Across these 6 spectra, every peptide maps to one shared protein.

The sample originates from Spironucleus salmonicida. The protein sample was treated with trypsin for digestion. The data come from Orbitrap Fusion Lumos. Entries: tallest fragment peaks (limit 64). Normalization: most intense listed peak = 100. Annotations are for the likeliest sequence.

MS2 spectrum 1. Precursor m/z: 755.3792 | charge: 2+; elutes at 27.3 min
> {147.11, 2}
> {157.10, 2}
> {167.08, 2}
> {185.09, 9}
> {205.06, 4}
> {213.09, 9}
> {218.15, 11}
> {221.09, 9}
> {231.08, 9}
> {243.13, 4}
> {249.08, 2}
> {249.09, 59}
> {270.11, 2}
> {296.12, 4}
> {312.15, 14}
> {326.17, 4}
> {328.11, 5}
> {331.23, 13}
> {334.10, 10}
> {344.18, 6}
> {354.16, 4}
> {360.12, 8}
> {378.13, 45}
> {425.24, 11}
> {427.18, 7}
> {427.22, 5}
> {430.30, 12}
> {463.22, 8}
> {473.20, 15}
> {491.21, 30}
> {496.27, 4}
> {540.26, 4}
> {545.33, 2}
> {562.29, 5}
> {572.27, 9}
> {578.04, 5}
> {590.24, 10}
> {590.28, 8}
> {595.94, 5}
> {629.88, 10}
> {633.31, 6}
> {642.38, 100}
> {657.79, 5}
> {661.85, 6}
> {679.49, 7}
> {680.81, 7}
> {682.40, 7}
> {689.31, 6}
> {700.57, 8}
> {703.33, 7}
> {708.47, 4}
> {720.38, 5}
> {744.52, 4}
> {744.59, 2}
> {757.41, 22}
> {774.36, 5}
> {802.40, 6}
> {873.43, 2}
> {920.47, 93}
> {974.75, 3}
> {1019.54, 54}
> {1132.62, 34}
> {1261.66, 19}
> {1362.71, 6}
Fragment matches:
y6 642.38
y8 920.47
b2 249.09
y9 1019.54
b3 378.13
y10 1132.62
b4 491.21
y7 757.41
y11 1261.66
b4-H2O 473.20
internal PDV 312.15
y3 331.23
y4 430.30
y2 218.15
internal PDVI 425.24
b2-CH4SO 185.09
a2 221.09
b2-H2O 231.08
internal DP 213.09
b5-H2O 572.27
b3-H2O 360.12
a4 463.22
internal DPDV 427.18
internal TEL 344.18
y12 1362.71
b4-CH4SO 427.22
internal DPD 328.11
internal EL 243.13
internal PDVIA 496.27
internal TEL-H2O 326.17
y1 147.11
y5 545.33
Likeliest peptide: M[Oxidation]TELVYDPDVIAK
Confidence: 0.99

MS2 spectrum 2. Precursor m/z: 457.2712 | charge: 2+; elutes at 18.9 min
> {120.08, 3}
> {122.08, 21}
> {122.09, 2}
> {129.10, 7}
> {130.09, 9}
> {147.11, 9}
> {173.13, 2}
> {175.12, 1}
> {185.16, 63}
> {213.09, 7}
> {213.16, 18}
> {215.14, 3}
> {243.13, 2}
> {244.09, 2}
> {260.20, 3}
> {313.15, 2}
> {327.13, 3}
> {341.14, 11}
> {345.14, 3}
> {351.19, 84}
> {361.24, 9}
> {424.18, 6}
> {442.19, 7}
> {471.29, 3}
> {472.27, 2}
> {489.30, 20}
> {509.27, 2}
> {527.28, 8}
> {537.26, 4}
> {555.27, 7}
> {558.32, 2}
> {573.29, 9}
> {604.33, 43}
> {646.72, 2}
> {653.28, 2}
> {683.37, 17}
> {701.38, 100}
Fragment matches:
y6 701.38
y6 2+ 351.19
a2 185.16
y5 604.33
y4 489.30
b2 213.16
y6-H2O 683.37
internal PDQ 341.14
y3 361.24
y1 147.11
y1-NH3 130.09
y1-H2O 129.10
internal PDQTL 555.27
internal PDQT 442.19
internal PD 213.09
internal DQT-H2O 327.13
y4-H2O 471.29
internal DQT 345.14
internal TL 215.14
y2 260.20
y4-NH3 472.27
internal DQ 244.09
Likeliest peptide: LVPDQTLK
Confidence: 0.99

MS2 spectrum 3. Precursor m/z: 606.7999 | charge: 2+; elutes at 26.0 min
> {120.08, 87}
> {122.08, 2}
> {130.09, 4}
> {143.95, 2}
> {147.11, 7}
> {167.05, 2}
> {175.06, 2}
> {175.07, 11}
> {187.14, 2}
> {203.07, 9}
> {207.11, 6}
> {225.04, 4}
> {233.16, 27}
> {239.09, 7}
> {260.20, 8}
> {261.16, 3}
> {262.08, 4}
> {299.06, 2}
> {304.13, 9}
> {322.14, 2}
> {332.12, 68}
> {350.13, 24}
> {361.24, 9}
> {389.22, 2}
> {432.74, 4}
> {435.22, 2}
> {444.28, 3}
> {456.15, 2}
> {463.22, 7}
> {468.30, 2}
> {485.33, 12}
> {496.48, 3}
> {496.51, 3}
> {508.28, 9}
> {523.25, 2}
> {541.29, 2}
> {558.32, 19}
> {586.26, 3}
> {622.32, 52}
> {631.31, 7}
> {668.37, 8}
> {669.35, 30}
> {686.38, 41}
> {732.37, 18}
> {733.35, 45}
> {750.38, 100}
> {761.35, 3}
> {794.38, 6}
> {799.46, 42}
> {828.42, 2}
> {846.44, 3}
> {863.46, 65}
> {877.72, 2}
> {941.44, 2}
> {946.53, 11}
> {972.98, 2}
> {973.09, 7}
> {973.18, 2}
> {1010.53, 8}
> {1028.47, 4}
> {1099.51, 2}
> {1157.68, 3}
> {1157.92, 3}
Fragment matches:
y6 750.38
imm(F) 120.08
b3-H2O 332.12
y7 863.46
y5 622.32
y6-NH3 733.35
y7-CH4SO 799.46
y6-CH4SO 686.38
internal FI-CO 233.16
b3 350.13
y5-CH4SO 558.32
y6-H2O 732.37
y8-CH4SO 946.53
a2 175.07
b2 203.07
y3 361.24
y4 508.28
y2 260.20
y8 1010.53
b4 463.22
y1 147.11
internal NM[Oxidation] 262.08
y1-NH3 130.09
internal FI 261.16
y4-CH4SO 444.28
y7-NH3 846.44
a4 435.22
a3 322.14
internal FIQ 389.22
Likeliest peptide: DSFIQNM[Oxidation]TLK
Confidence: 0.99

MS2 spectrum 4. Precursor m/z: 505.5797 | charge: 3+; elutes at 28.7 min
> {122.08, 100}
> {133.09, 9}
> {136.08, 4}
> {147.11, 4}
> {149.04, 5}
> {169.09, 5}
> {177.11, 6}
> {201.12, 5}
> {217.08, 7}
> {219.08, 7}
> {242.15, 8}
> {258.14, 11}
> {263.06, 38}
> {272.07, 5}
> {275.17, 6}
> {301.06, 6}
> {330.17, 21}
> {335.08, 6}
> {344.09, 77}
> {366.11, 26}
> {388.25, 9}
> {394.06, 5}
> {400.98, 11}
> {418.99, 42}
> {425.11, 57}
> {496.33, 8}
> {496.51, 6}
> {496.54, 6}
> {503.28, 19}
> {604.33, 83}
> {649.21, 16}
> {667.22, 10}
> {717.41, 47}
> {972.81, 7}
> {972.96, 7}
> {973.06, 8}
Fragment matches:
y5 604.33
y6 717.41
b3 366.11
internal ITD 330.17
y4 503.28
y2-NH3 258.14
b6-H2O 667.22
y3 388.25
b2 219.08
y2 275.17
y1 147.11
Likeliest peptide: M[Oxidation]AM[Oxidation]MTSIITDLQK
Confidence: 0.95

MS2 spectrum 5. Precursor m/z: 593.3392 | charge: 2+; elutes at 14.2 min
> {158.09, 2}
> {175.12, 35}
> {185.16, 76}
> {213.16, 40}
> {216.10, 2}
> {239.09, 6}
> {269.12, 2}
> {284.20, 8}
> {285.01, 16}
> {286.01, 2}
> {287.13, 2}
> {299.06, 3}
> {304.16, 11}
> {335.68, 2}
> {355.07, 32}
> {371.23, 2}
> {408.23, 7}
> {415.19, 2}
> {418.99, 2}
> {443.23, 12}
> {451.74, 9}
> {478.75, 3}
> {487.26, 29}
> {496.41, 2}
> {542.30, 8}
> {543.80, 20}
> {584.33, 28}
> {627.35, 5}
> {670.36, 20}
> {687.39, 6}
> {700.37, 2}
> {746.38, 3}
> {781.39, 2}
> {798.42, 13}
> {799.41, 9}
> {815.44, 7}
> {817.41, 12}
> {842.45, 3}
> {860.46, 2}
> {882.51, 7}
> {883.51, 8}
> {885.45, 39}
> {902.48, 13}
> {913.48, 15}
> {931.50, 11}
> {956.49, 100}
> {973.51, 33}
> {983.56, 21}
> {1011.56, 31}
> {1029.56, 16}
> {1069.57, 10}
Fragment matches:
y8-NH3 956.49
a2 185.16
b2 213.16
y7-NH3 885.45
y1 175.12
y8 973.51
b9 1011.56
y8 2+ 487.26
prec-H2O 2+ 584.33
a9 983.56
y5-NH3 670.36
y9 2+ 543.80
y7 902.48
y6-NH3 798.42
y3-NH3 443.23
y2 304.16
y9-NH3 1069.57
y7 2+ 451.74
y4-NH3 542.30
b8 M+1 883.51
b3 284.20
y6 2+ 408.23
b8 882.51
y6 815.44
y5 687.39
y8-NH3 2+ 478.75
internal ASQQ 415.19
y2-NH3 287.13
y1-NH3 158.09
b4 371.23
internal SQ 216.10
y5-NH3 2+ 335.68
Likeliest peptide: VIASQQVRER
Confidence: 0.99

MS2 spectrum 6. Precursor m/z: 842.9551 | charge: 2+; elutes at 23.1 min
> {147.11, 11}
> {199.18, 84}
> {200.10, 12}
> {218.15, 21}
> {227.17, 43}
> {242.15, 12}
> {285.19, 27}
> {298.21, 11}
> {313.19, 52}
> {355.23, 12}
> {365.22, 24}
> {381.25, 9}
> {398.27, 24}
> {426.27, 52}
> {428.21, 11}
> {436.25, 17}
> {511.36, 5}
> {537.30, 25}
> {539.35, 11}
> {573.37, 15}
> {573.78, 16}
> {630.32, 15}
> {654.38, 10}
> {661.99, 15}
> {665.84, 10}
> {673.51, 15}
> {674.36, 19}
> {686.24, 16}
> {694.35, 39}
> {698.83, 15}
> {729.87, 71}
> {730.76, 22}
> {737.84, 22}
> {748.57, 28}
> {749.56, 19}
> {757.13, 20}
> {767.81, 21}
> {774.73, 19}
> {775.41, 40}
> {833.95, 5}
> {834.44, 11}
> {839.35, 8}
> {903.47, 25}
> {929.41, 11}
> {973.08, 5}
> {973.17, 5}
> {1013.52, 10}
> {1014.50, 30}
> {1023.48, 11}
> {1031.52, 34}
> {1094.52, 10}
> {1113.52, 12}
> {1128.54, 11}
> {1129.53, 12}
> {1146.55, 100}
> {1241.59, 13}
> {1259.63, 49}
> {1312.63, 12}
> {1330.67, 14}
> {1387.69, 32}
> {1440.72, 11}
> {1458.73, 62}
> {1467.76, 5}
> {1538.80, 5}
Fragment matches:
y10 1146.55
a2 199.18
y14 2+ 729.87
y14 1458.73
b5 426.27
internal IAGA 313.19
y11 1259.63
b2 227.17
y7 775.41
y13 2+ 694.35
y9 1031.52
y13 1387.69
y9-NH3 1014.50
y5 537.30
y8 903.47
y3 365.22
a5 398.27
y2 218.15
y6 674.36
y4 436.25
y10 2+ 573.78
y11 2+ 630.32
y12 1330.67
y10-NH3 1129.53
internal IAG 242.15
internal AGA 200.10
b4 355.23
y14-H2O 1440.72
b6 539.35
prec-NH3 2+ 834.44
y10-H2O 1128.54
y1 147.11
internal AIDQ 428.21
b3 298.21
y12 2+ 665.84
y9-H2O 1013.52
b7 654.38
a6 511.36
prec-H2O 2+ 833.95
b15 1538.80
b14 1467.76
Likeliest peptide: LIAGAIDQQTHTAFAK
Confidence: 0.99

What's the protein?
Clathrin heavy chain (SS50377_14164, V6LQ88).